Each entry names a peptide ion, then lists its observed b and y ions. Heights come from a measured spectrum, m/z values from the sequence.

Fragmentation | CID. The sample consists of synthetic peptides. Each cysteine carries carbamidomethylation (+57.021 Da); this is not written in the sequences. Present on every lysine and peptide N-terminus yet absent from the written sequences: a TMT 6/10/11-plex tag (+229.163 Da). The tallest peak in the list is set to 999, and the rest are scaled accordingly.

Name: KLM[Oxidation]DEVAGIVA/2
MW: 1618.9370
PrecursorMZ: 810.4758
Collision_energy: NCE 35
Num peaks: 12
546.3122 60 b5++
587.4281 10 b1
595.8464 100 b6++
631.3649 120 b7++
659.8757 460 b8++
700.5121 10 b2
716.4177 859 b9++
765.9519 999 b10++
962.5745 30 b4
1190.6855 30 b6
1261.7227 10 b7
1318.7441 20 b8

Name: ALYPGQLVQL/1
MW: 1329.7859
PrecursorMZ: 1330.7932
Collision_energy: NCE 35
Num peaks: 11
414.2914 140 b2
577.3547 649 b3
674.4075 20 b4
731.4290 60 b5
754.4457 619 y7
859.4875 470 b6
917.5091 220 y8
972.5716 709 b7
1030.5931 50 y9
1071.6400 999 b8
1199.6986 719 b9

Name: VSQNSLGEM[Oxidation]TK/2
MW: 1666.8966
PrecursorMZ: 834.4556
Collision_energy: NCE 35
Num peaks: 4
658.3721 999 b4
810.4229 999 y5
1044.5522 999 b8
1339.6725 999 y10

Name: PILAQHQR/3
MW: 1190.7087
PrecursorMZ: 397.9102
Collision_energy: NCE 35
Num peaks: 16
175.1190 90 y1
220.6219 150 y3++
284.6512 50 y4++
303.1775 270 y2
320.1697 350 y5++
327.2230 50 b1
376.7117 989 y6++
433.2538 30 y7++
440.3070 999 b2
445.2765 90 b6++
509.3058 130 b7++
553.3911 490 b3
568.2950 250 y4
624.4282 240 b4
639.3322 180 y5
752.4868 130 b5

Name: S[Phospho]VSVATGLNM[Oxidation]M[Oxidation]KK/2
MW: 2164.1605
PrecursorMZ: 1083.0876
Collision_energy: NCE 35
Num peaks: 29
376.2757 90 y1
397.1686 30 b1
583.2690 10 b3
656.3801 20 y7++
682.3374 40 b4
706.9039 20 y8++
733.5336 50 y2
742.4225 30 y9++
753.3745 60 b5
791.9567 20 y10++
835.4727 50 y11++
854.4222 70 b6
880.5690 50 y3
885.0069 120 y12++
895.4533 70 b12++
911.4437 10 b7
1024.5277 999 b8
1027.6044 110 y4
1138.5707 30 b9
1141.6473 60 y5
1254.7314 30 y6
1285.6061 20 b10
1311.7529 120 y7
1412.8005 100 y8
1483.8376 180 y9
1582.9061 40 y10
1669.9381 70 y11
1769.0066 40 y12
1789.8994 30 b12

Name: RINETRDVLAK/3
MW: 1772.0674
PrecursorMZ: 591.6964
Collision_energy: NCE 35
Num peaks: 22
307.2028 10 b3++
371.7241 20 b4++
376.2757 190 y1
386.2713 40 b1
422.2479 20 b5++
447.3128 110 y2
465.8003 30 y6++
499.3554 30 b2
500.2985 110 b6++
516.3242 999 y7++
557.8120 300 b7++
560.3969 270 y3
580.8455 310 y8++
607.3462 20 b8++
613.3983 90 b3
637.8669 30 y9++
659.4653 200 y4
663.8882 50 b9++
694.4089 150 y10++
699.4067 90 b10++
742.4409 470 b4
774.4922 110 y5

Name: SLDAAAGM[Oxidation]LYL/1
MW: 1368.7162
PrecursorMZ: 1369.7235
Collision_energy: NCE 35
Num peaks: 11
430.2863 40 b2
545.3132 669 b3
616.3503 260 b4
687.3875 490 b5
758.4246 519 b6
815.4460 380 b7
825.4175 20 y8
962.4814 460 b8
1053.5286 10 y10
1075.5656 709 b9
1238.6288 999 b10

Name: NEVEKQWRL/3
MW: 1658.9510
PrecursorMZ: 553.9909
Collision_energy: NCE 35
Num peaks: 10
344.2131 62 b1
473.2557 312 b2
474.2823 62 y3
480.3030 437 y5++
529.8160 187 b5++
593.8452 999 b6++
602.3409 62 y4
658.8798 125 y8++
686.8849 250 b7++
701.3668 187 b4

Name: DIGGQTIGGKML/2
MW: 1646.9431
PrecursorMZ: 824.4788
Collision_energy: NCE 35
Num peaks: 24
345.1971 679 b1
458.2812 200 b2
515.3027 170 b3
538.8204 20 y8++
567.3311 20 y9++
572.3242 140 b4
595.8419 40 y10++
620.4003 80 y3
652.3839 90 y11++
677.4218 250 y4
693.4113 999 b10++
700.3827 330 b5
734.4432 769 y5
758.9315 719 b11++
801.4304 290 b6
847.5273 240 y6
914.5145 240 b7
948.5750 320 y7
971.5359 140 b8
1028.5574 80 b9
1076.6335 60 y8
1133.6550 140 y9
1190.6765 400 y10
1303.7605 260 y11

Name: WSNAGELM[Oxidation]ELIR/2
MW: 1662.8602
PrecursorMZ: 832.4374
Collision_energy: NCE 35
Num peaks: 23
288.2030 40 y2
401.2871 420 y3
416.2495 470 b1
503.2816 210 b2
524.2788 20 y9++
530.3297 100 y4
617.3245 330 b3
624.8163 30 y11++
677.3651 100 y5
688.3616 450 b4
745.3831 230 b5
790.4492 470 y6
874.4257 999 b6
919.4918 60 y7
976.5132 270 y8
987.5097 380 b7
1047.5503 230 y9
1134.5452 50 b8
1161.5933 240 y10
1248.6252 609 y11
1263.5876 390 b9
1376.6718 120 b10
1489.7559 350 b11